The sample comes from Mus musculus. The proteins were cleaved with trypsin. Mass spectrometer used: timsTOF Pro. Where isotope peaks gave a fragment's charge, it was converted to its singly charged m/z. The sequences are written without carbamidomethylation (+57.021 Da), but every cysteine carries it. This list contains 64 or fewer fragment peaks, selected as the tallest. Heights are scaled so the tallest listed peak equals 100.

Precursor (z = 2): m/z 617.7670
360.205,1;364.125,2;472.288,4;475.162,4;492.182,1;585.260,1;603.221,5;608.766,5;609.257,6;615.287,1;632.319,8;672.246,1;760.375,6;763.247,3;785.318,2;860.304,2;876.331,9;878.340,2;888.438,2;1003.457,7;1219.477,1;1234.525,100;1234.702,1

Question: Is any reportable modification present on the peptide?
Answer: None.

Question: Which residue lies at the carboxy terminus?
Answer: Residue: arginine (R).

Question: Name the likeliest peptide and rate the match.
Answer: CADQQCIPSR (confident)

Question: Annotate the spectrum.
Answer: 472.288 [y4] | 475.162 [b4] | 603.221 [b5] | 608.766 [precursor-H2O^2] | 609.257 [precursor-NH3^2] | 615.287 [y5-NH3] | 632.319 [y5] | 760.375 [y6] | 763.247 [b6] | 876.331 [b7] | 888.438 [y7] | 1003.457 [y8] | 1234.525 [precursor]

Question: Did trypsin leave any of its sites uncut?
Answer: None.